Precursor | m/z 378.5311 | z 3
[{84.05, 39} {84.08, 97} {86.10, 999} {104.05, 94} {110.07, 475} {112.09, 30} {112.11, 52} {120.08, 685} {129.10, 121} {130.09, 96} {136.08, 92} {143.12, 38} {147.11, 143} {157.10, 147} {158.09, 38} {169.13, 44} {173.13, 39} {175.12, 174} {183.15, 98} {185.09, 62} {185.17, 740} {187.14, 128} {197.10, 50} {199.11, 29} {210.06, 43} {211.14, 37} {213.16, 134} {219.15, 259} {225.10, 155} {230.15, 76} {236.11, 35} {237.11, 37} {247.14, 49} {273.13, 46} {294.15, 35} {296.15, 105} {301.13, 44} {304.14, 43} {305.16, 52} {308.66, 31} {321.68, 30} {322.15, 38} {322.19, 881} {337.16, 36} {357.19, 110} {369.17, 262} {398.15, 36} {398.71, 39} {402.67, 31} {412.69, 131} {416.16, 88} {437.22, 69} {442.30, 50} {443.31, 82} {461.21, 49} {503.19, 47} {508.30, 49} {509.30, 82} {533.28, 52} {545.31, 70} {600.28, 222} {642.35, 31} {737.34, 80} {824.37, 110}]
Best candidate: LVPSHYDFR (99%)
Modified residues: none; Molecular formula: C53H76N14O14; Intensity explained: 71%; Bond coverage: 7 of 8; Source protein: COX5B-domain-containing protein (cox-5b, P90849); Taxon: Caenorhabditis elegans; Neutral mass: 1132.571 Da; Cleavage: one end was not made by the enzyme; Order taken from the database: L1-V2
Peak annotations:
mz,ion
175.12,y1
322.19,y2
437.22,y3
600.28,y4
737.34,y5
369.17,y5^2
824.37,y6
412.69,y6^2
461.21,y7^2
213.16,b2
158.09,y1-17
305.16,y2-17
185.17,a2
157.10,int PS-28
185.09,int PS
197.10,int SH-28
225.10,int SH
273.13,int HY-28
301.13,int HY
304.14,int PSH-18
322.15,int PSH
416.16,int HYD
503.19,int SHYD
86.10,imm. L/I
110.07,imm. H
112.09,imm. R-17
120.08,imm. F
136.08,imm. Y

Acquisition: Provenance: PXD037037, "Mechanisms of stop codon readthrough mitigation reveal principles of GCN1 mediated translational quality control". Organisms in this study: Caenorhabditis elegans and Homo sapiens. Digestion was done with trypsin. Fragmentation: HCD; instrument: Q Exactive HF.